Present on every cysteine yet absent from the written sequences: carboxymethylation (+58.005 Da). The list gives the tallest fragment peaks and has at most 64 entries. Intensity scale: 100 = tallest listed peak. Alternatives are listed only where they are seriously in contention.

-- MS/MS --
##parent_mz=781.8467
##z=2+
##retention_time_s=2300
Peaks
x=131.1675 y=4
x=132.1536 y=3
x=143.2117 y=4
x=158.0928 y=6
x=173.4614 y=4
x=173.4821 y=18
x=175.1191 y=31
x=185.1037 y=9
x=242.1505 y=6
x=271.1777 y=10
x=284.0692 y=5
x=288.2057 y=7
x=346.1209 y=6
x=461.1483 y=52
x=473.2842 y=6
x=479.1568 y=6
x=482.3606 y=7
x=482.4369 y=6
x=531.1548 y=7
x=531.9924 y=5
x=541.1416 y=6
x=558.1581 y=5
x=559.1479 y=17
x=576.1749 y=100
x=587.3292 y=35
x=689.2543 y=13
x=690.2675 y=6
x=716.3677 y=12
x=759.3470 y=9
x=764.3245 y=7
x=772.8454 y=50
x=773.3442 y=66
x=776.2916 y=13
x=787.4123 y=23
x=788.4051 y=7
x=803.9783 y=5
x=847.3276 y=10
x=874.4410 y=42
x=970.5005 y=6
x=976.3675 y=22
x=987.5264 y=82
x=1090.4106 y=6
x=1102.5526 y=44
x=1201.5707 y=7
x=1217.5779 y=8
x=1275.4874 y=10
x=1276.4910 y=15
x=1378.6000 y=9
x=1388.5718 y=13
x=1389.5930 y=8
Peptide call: (fo)-RCDDLSAENGQLR (0.90)
Mods: formylation on the N-terminus | Elemental formula: C60H99N21O26S | Theoretical neutral mass: 1561.6791 Da | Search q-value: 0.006 | Precursor neutral mass: 1561.679 Da
Peak labels:
175.1191,y1
288.2057,y2
473.2842,y4
587.3292,y5
716.3677,y6
787.4123,y7
874.4410,y8
987.5264,y9
1102.5526,y10
1217.5779,y11
1378.6000,y12
185.1037,b1
346.1209,b2
461.1483,b3
576.1749,b4
689.2543,b5
776.2916,b6
847.3276,b7
976.3675,b8
1090.4106,b9
1275.4874,b11
1388.5718,b12
158.0928,y1-NH3
271.1777,y2-NH3
970.5005,y9-NH3
558.1581,b4-H2O
559.1479,b4-NH3
772.8454,parent-H2O++
773.3442,parent-NH3++
242.1505,int(QL)
1276.4910,b11 13C

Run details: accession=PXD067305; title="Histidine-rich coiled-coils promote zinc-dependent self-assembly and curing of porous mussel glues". Derived from Mytilus edulis. The proteins had been digested by trypsin. The experiment used Orbitrap Fusion as its mass spectrometer.